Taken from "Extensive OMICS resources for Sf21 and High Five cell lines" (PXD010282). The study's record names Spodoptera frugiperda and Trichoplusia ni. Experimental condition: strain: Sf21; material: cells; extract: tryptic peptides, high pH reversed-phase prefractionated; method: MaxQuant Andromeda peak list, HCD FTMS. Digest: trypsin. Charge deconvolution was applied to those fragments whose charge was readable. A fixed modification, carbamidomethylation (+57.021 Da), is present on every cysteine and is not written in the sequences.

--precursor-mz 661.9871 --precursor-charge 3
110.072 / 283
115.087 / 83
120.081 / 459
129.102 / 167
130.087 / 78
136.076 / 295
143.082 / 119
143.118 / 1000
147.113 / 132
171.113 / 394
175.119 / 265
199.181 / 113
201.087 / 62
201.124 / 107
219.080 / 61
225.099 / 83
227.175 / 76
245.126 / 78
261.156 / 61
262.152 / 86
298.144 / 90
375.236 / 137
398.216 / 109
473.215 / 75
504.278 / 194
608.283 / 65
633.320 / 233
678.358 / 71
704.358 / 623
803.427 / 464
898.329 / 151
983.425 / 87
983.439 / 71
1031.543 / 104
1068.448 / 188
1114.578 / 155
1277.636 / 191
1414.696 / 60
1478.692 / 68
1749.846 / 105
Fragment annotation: y1+ at 175.119; y2+ at 262.152; y3+ at 375.236; y4+ at 504.278; y5+ at 633.320; y6+ at 704.358; y7+ at 803.427; y9+ at 1031.543; y12+ at 1478.692; b2+ at 171.113; b9+ at 1068.448; y2-NH3+ at 245.126; y10-CH4SO+ at 1114.578; y11-CH4SO+ at 1277.636; y12-CH4SO+ at 1414.696; y15-CH4SO+ at 1749.846; a2+ at 143.118; internal AE at 201.087; internal LS at 201.124; internal SH at 225.099; internal FTSH at 473.215; H immonium at 110.072; F immonium at 120.081; Y immonium at 136.076
Leading candidate: AVFTSHYM[Oxidation]DIVAEELSR
Confidence: very strong
Modified residues: oxidation on M8; Molecular formula: C87H134N22O29S; Intensity explained: 79%; Backbone bonds with an ion: 11 of 16; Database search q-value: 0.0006; Protein match: SFRICE_001244 (LOC118271247, A0A2H1V8B2); Organism: Spodoptera frugiperda; Stretches of unproven order: A1-V2, F3-S5, H6-M8